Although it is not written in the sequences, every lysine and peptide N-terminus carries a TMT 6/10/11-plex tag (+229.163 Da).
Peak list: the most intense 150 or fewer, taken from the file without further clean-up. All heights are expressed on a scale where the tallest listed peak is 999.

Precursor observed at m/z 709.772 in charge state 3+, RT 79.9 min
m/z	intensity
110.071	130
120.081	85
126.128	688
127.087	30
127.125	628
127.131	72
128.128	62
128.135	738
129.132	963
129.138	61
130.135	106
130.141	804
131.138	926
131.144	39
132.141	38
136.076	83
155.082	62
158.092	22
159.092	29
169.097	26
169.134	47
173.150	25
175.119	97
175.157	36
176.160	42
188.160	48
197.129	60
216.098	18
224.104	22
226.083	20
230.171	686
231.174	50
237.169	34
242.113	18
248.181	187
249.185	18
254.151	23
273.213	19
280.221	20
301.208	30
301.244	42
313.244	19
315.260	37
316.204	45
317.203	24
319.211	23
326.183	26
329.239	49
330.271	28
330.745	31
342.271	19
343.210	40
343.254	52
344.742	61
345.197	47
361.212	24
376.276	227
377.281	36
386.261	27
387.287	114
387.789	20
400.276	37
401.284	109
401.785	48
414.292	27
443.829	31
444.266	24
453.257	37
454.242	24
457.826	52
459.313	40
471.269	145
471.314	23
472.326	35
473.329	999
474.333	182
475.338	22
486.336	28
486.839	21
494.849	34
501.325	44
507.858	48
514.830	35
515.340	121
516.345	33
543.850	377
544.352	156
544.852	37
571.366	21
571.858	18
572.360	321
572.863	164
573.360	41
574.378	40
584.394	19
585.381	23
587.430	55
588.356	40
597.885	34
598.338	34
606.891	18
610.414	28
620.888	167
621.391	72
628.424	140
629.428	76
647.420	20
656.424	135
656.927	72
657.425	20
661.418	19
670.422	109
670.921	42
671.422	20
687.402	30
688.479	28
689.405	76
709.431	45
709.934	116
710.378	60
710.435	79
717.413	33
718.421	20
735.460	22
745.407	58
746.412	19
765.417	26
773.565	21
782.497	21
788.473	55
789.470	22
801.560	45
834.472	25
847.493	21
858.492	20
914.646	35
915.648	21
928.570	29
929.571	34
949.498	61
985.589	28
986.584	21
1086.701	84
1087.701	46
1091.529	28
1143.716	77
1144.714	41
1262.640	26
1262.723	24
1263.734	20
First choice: KTLLGDGPVVTDPK - almost certain
Molecular formula: C88[13C]12H170N19[15N]3O27
Theoretical neutral mass: 2126.2919 Da
Explained intensity: 72%
Cleavages seen: 13 of 13
Protein: Rho GDP-dissociation inhibitor 2 (ARHGDIB, P52566)
Position in protein: 50-63
Species: Homo sapiens
Order not shown by the fragments: none
Annotation: 473.33 = y2, 129.13 = reporter ion, 131.14 = reporter ion, 130.14 = reporter ion, 128.14 = reporter ion, 126.13 = reporter ion, 230.17 = tag ion, 127.13 = reporter ion, 543.85 = b6++, 572.36 = b7++, 376.28 = y1, 474.33 = y2 isotope, 620.89 = b8++, 572.86 = b7++ isotope, 544.35 = b6++ isotope, 670.42 = b9++, 401.28 = b3++, 130.14 = reporter ion, 1086.70 = b6, 1143.72 = b7, 689.41 = y4, 127.13 = reporter ion, 621.39 = b8++ isotope, 128.13 = reporter ion, 155.08 = int. GP, 129.14 = reporter ion, 344.74 = b2++, 197.13 = int. PV, 788.47 = y5, 587.43 = b1, 457.83 = b4++, 231.17 = tag ion isotope, 401.79 = b3++ isotope, 169.13 = int. PV-CO, 1087.70 = b6 isotope, 801.56 = b3, 670.92 = b9++ isotope, 1144.71 = b7 isotope, 573.36 = b7++ 2nd isotope, 588.36 = y3, 131.14 = reporter ion, 132.14 = reporter ion isotope, 544.85 = b6++ 2nd isotope, 377.28 = y1 isotope, 914.65 = b4, 237.17 = y2++, 127.09 = int. GP-CO, 688.48 = b2, 486.34 = b5++, 254.15 = int. GPV, 475.34 = y2 2nd isotope, 789.47 = y5 isotope, 486.84 = b5++ isotope, 915.65 = b4 isotope, 773.57 = a3, 671.42 = b9++ 2nd isotope, 661.42 = b9-H2O++

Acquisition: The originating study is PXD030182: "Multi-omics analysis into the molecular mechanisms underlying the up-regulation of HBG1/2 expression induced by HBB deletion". The sample was prepared from Homo sapiens. Sample details: strain: HUDEP2; material: cells; mixed conditions: wild type and HBB knockout. Digestion was done with trypsin. The instrument was LTQ Orbitrap, and the fragmentation method was HCD.